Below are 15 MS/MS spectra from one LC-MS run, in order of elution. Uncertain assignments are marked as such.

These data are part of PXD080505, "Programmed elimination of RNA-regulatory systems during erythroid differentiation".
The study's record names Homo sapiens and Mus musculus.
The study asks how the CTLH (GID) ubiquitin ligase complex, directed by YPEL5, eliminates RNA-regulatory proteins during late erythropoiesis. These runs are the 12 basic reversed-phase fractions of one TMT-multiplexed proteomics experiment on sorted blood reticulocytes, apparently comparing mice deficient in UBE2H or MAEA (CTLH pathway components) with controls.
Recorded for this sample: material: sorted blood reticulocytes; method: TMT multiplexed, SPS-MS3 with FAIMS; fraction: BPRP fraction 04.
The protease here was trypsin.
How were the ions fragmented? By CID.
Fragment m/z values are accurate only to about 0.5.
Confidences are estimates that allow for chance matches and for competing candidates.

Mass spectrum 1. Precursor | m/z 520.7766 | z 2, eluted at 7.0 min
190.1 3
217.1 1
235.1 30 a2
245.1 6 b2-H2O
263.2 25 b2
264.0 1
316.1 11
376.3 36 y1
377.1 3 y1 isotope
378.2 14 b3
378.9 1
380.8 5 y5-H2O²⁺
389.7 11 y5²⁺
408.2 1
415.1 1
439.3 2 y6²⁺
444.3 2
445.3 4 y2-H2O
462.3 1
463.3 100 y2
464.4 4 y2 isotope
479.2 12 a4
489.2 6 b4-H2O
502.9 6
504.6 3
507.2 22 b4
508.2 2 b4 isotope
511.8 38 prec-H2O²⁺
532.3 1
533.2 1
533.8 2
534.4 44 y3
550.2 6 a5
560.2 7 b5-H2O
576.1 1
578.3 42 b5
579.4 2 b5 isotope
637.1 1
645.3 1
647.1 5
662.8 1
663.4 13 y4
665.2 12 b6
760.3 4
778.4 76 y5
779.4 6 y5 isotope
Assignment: YVDEASK[TMT6plex] (very strong)
Molecular formula: C43[13C]4H74N9[15N]O16 | Mass error: -0.2 ppm | Backbone bonds with an ion: 6 of 6

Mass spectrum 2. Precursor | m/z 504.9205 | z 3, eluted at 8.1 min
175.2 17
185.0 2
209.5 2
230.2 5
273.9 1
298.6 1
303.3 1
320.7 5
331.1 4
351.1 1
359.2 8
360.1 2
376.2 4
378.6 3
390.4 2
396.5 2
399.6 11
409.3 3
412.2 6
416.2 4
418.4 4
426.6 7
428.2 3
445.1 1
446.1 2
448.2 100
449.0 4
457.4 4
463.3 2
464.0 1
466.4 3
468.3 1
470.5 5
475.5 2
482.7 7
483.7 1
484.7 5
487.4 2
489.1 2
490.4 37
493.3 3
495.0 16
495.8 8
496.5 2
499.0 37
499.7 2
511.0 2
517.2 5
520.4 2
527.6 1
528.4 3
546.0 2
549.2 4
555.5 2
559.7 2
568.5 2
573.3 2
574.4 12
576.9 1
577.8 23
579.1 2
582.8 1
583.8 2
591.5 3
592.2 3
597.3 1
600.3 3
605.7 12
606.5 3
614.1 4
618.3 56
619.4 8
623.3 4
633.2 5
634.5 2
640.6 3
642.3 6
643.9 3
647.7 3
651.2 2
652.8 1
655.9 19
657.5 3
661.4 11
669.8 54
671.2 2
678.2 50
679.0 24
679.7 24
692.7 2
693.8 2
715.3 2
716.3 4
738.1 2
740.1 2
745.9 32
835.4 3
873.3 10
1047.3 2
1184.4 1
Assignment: unknown

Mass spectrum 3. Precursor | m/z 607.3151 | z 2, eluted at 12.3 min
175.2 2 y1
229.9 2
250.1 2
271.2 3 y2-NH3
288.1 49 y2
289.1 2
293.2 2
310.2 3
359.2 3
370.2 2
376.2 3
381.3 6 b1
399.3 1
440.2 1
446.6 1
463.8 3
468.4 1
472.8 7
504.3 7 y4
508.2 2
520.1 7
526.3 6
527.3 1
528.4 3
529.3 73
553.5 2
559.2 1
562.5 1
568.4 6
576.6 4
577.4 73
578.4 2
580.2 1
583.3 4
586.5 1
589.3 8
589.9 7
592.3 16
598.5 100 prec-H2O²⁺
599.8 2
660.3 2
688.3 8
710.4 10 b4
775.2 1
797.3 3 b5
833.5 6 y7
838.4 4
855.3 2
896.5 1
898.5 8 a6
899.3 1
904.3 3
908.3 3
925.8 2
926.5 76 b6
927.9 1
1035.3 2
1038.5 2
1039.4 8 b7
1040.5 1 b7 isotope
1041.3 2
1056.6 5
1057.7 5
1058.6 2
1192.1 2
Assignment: [TMT6plex]-ESIESEIR with a sodium ion in place of a proton (+21.982 Da) (unlocalised) (strong)
Source protein: Transitional endoplasmic reticulum ATPase (VCP, P55072)

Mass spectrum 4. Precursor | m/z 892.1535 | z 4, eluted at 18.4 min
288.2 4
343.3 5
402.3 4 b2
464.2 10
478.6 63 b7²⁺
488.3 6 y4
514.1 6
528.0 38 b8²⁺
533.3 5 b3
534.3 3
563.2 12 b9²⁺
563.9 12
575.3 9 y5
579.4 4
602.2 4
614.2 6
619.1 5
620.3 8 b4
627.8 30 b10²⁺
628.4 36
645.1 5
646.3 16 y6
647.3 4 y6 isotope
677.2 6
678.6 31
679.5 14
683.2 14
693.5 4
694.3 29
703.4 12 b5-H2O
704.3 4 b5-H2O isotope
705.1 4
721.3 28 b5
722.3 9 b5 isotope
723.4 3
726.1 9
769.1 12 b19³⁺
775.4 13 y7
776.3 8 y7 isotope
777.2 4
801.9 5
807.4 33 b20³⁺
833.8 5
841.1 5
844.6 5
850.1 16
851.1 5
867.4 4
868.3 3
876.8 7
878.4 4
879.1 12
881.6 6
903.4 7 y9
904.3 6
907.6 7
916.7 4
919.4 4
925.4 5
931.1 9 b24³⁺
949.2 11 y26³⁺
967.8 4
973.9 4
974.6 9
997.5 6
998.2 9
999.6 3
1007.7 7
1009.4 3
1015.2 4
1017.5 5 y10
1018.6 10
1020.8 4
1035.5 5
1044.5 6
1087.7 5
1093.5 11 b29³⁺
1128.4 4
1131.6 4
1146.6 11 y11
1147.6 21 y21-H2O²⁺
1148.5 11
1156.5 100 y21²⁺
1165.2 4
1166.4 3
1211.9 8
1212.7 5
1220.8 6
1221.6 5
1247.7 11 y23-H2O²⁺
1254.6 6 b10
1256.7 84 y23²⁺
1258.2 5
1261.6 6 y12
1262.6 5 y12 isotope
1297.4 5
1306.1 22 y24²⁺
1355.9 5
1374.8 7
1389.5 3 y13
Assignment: [TMT6plex]-TAMSTPHVAEPAEN[Deamidated]EHDEQDENGAEASAELR (moderate) / [TMT6plex]-TAMSTPHVAEPAENEHDEQDEN[Deamidated]GAEASAELR (very weak)
The peaks do not settle the modification site.
Source protein: Moesin (Msn, P26041)

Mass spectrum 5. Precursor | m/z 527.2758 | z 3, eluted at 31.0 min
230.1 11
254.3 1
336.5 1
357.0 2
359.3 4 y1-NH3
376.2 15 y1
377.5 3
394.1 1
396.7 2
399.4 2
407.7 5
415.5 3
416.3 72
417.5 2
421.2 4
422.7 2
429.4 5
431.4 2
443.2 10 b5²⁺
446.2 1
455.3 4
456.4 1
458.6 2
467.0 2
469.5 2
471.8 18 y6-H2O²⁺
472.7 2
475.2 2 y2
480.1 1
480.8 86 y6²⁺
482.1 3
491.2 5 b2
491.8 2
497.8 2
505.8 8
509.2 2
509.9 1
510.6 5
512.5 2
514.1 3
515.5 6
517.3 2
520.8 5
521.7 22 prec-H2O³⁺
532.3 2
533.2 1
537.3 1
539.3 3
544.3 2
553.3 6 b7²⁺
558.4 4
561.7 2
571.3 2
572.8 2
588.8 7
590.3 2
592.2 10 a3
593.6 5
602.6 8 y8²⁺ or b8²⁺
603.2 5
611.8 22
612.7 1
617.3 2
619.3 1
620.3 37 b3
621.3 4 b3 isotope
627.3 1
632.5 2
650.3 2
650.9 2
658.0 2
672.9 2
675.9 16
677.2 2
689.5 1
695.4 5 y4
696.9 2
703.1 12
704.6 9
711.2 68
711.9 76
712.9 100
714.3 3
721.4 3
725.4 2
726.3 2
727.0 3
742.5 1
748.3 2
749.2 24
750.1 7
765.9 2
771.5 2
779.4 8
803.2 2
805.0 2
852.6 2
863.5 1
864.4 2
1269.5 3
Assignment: [TMT6plex]-FNEENYGVK[TMT6plex] plus a sodium ion in place of a proton (+21.982 Da), site not determined (strong)

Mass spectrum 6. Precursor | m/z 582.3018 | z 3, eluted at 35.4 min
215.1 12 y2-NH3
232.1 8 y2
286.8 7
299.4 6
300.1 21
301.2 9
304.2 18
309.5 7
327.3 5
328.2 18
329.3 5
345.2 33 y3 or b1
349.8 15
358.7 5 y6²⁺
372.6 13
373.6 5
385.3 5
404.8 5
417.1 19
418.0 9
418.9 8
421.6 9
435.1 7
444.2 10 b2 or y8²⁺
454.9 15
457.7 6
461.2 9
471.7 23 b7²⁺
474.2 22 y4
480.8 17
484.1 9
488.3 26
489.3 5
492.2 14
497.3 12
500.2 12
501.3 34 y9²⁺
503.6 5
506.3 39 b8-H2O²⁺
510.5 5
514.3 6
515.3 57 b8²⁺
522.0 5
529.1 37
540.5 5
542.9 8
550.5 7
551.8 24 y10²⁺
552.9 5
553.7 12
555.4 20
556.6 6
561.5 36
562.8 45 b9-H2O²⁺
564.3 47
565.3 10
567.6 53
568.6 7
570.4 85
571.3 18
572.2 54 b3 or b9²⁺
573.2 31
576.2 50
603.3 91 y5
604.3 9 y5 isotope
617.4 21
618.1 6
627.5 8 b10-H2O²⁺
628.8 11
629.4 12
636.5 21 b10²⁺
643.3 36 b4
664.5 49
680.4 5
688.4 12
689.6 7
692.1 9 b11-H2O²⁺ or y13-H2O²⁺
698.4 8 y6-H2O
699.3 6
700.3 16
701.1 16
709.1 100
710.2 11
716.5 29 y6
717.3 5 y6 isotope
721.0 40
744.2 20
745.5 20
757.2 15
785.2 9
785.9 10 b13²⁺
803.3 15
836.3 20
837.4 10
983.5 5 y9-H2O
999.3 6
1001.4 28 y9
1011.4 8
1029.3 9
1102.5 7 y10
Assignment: [TMT6plex]-DVQATDT[Dehydrated]SIEELGR (weak) / [TMT6plex]-DVQATD[Dehydrated]TSIEELGR (weak) / [TMT6plex]-DVQATDTS[Dehydrated]IEELGR (very weak)
The peaks do not settle the modification site.
Source protein: Stomatin-like protein 2, mitochondrial (Stoml2, Q99JB2)

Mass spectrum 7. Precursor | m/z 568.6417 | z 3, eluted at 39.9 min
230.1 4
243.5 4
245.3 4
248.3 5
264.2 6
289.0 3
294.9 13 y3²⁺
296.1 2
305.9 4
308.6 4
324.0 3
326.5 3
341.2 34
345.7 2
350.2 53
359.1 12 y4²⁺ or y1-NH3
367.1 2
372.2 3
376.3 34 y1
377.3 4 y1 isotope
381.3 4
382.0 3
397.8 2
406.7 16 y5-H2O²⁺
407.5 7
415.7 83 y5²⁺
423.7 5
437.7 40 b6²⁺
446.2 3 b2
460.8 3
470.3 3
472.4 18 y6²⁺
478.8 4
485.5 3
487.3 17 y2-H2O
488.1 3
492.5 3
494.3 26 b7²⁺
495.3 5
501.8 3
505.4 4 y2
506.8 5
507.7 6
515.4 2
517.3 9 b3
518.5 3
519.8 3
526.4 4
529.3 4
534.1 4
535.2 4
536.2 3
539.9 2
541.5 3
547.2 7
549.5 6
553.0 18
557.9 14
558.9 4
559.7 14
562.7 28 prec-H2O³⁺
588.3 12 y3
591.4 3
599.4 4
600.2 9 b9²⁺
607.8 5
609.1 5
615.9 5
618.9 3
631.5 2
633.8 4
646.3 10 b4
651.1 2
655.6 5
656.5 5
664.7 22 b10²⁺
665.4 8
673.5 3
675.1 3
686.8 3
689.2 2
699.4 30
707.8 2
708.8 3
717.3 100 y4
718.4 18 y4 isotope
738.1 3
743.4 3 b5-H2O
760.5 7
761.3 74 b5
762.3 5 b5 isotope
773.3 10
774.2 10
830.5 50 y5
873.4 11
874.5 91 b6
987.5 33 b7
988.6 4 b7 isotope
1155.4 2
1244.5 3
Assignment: [TMT6plex]-SEAEDILET[Dehydrated]EK[TMT6plex] (moderate) / [TMT6plex]-SEAEDILETE[Dehydrated]K[TMT6plex] (very weak)
The peaks do not settle the modification site.
Source protein: Plasminogen receptor (KT) (Plgrkt, Q9D3P8)

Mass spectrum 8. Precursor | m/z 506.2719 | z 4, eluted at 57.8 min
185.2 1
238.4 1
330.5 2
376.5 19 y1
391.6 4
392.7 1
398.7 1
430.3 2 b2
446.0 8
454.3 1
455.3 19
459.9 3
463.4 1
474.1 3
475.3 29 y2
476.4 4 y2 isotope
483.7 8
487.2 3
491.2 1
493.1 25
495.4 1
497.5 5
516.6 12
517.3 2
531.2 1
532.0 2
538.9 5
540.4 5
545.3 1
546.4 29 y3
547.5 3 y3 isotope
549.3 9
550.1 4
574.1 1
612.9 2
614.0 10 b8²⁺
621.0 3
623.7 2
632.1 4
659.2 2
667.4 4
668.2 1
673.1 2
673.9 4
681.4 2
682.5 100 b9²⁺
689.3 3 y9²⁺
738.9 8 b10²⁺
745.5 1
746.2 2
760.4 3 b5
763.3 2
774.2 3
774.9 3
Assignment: [TMT6plex]-SLTNDWEEHLAVK[TMT6plex] plus a sodium ion in place of a proton (+21.982 Da), site not determined (strong)
Source protein: Heat shock protein HSP 90-alpha (Hsp90aa1, P07901)

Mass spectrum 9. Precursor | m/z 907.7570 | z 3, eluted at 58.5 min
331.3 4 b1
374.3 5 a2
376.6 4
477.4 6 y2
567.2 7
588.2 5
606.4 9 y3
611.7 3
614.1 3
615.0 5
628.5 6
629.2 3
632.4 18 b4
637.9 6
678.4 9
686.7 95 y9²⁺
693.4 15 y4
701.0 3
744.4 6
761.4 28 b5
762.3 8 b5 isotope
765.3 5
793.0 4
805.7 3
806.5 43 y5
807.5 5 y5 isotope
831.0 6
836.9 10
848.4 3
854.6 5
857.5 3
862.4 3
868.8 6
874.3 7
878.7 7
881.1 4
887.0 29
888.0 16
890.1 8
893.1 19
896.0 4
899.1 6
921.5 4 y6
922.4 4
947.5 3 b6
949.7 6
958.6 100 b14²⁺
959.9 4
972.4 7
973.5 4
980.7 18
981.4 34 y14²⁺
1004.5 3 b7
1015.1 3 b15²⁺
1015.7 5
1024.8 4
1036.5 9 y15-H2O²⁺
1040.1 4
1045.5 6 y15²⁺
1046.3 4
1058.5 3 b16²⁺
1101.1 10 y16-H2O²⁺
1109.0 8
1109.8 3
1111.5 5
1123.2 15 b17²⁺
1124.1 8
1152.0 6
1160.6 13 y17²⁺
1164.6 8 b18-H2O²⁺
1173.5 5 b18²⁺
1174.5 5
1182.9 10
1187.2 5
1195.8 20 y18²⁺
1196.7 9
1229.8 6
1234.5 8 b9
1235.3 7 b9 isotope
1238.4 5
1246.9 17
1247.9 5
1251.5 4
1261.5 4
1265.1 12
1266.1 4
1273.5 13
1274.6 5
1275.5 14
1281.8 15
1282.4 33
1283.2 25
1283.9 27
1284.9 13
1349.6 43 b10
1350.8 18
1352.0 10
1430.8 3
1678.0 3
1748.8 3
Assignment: [TMT6plex]-TATEEWGTEDWNEDLSETK[TMT6plex], carrying a sodium ion in place of a proton (+21.982 Da) at an undetermined site (strong)

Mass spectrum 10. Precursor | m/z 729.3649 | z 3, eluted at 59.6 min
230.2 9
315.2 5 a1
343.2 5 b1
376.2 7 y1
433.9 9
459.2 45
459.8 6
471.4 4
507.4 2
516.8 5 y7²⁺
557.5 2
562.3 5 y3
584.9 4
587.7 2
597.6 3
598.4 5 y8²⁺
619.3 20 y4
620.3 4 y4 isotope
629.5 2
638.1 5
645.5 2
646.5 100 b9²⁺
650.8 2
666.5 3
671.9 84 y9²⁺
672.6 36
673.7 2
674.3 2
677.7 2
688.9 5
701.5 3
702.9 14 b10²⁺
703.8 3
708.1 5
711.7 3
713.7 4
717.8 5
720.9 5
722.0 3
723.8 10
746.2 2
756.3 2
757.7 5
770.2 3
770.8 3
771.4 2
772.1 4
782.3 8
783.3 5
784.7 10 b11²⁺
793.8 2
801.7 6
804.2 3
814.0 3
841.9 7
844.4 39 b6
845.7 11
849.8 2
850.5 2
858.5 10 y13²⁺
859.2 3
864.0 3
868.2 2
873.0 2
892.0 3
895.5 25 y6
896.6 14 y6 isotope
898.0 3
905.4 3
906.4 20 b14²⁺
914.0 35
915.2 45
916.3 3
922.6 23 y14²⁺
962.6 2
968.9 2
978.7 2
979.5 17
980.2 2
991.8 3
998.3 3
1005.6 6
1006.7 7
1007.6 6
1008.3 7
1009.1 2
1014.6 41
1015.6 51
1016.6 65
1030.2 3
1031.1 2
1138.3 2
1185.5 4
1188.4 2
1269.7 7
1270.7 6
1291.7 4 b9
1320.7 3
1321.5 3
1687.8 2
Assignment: [TMT6plex]-IQNSGDFYDLYGGEK[TMT6plex] with a sodium ion in place of a proton (+21.982 Da) (unlocalised) (strong)

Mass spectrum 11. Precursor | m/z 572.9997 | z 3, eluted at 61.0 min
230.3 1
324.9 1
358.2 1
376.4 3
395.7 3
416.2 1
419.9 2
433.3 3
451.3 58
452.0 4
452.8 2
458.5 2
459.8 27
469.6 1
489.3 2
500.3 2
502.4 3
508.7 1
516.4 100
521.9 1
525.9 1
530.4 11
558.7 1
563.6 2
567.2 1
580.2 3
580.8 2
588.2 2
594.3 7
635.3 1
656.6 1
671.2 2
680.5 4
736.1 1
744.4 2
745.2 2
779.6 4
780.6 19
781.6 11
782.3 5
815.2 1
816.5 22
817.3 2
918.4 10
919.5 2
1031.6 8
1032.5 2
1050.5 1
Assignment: unassigned

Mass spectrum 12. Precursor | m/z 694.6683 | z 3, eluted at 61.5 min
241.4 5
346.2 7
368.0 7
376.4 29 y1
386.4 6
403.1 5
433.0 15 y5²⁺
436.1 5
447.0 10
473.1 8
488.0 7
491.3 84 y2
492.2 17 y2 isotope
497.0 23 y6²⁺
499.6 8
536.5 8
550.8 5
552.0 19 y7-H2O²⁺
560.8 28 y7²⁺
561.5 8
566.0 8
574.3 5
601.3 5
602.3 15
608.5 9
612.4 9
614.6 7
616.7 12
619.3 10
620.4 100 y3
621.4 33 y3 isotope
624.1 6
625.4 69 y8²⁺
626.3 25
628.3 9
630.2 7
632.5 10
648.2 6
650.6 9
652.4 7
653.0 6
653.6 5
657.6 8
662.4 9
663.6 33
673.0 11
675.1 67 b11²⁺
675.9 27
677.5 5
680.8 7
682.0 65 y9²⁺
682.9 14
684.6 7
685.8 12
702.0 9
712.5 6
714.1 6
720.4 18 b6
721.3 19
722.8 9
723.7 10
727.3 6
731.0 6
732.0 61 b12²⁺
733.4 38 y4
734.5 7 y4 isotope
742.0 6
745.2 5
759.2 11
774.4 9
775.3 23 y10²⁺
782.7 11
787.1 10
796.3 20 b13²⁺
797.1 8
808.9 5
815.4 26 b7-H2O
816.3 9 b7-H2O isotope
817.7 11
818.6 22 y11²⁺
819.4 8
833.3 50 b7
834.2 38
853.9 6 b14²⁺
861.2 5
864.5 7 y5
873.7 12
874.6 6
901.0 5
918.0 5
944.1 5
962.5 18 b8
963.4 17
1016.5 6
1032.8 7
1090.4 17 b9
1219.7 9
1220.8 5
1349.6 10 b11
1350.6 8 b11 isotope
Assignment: TSEESWIEQQMLEDK[TMT6plex] (very strong)
Molecular formula: C86[13C]4H141N20[15N]O33S | Mass error: +0.2 ppm | Backbone bonds with an ion: 11 of 14

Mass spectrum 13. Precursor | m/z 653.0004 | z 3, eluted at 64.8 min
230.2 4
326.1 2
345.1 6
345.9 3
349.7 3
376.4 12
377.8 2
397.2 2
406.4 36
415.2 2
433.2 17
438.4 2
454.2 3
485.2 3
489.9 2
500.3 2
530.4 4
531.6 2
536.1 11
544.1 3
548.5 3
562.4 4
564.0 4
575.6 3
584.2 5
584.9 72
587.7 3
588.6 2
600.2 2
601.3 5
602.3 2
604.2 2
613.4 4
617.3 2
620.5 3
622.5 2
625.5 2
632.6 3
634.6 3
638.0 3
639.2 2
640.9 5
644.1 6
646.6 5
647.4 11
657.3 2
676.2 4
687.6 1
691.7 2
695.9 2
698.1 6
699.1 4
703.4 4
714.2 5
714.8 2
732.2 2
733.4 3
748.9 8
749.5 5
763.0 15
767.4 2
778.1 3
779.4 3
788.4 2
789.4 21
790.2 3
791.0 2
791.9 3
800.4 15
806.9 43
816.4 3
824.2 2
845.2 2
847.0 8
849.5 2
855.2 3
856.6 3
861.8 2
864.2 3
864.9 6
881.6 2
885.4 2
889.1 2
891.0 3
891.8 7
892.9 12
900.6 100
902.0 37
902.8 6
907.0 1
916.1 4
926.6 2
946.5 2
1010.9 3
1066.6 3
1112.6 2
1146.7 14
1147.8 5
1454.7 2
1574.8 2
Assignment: no reliable match

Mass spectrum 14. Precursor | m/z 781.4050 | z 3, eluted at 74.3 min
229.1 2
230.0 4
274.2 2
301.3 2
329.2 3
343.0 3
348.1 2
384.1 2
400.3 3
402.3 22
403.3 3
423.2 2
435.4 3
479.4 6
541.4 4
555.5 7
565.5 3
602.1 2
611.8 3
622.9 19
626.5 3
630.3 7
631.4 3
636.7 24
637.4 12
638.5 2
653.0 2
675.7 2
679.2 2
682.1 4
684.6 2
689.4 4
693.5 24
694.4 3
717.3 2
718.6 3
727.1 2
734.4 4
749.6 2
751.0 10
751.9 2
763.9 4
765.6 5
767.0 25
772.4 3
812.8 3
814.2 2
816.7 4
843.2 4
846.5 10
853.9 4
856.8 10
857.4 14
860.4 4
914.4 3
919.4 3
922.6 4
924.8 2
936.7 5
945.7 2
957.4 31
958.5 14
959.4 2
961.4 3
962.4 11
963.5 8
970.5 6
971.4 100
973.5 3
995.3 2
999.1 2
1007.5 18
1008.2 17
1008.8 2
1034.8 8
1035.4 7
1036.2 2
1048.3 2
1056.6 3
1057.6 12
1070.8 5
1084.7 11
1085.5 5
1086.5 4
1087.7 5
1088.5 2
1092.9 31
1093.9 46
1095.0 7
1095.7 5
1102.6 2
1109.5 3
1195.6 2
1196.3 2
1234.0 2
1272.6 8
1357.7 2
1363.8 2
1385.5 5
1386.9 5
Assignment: unassigned

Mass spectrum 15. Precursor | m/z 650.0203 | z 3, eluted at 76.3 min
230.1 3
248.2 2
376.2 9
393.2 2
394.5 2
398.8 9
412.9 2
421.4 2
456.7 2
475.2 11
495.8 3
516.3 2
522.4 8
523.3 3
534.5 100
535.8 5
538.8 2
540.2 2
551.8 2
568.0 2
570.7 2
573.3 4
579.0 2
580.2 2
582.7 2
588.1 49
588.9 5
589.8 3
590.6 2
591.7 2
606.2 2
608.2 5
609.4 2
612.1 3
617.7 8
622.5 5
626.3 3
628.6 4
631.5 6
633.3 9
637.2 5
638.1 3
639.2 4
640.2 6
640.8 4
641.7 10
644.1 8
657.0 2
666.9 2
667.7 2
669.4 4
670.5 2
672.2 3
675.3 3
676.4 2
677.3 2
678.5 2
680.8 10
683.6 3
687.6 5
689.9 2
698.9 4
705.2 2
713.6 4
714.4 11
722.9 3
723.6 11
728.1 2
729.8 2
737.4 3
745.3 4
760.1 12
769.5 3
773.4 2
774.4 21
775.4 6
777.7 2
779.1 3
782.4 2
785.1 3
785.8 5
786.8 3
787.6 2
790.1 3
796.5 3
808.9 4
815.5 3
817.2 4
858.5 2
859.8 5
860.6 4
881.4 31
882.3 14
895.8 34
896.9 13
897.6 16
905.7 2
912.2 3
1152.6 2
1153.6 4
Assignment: not identified